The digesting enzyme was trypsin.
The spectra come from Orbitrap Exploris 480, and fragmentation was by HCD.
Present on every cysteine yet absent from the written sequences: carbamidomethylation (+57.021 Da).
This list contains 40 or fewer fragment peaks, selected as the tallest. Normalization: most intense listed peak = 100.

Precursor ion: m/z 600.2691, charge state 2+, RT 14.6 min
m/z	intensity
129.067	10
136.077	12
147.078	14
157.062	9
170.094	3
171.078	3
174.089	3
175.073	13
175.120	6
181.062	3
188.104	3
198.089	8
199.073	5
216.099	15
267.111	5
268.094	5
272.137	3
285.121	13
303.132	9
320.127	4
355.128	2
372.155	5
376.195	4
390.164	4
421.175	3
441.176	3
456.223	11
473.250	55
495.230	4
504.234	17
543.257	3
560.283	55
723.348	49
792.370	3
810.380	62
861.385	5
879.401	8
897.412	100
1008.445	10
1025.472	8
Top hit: SSQSSYSPSNR (0.99)
PTMs: none; Calculated monoisotopic mass: 1198.5214 Da; Error: +1.8 ppm; Share of listed intensity explained: 90%; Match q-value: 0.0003; Precursor neutral mass: 1198.524 Da; Specificity: one end was not made by the enzyme; Order not fixed by the main ion series: S9-N10
Peak identities:
129.067	10	unassigned
136.077	12	Imm-Y
147.078	14	a2
157.062	9	b2-H2O
170.094	3	unassigned
171.078	3	unassigned
174.089	3	unassigned
175.073	13	b2
175.120	6	y1
181.062	3	unassigned
188.104	3	internal SQ-CO
198.089	8	internal SQ-H2O
199.073	5	unassigned
216.099	15	internal SQ
267.111	5	unassigned
268.094	5	unassigned
272.137	3	y2-NH3
285.121	13	b3-H2O
303.132	9	b3
320.127	4	unassigned
355.128	2	unassigned
372.155	5	b4-H2O
376.195	4	y3
390.164	4	b4
421.175	3	unassigned
441.176	3	unassigned
456.223	11	y4-NH3
473.250	55	y4
495.230	4	unassigned
504.234	17	y9-H2O 2+
543.257	3	y5-NH3
560.283	55	y5
723.348	49	y6
792.370	3	y7-H2O
810.380	62	y7
861.385	5	unassigned
879.401	8	y8-H2O
897.412	100	y8
1008.445	10	y9-NH3
1025.472	8	y9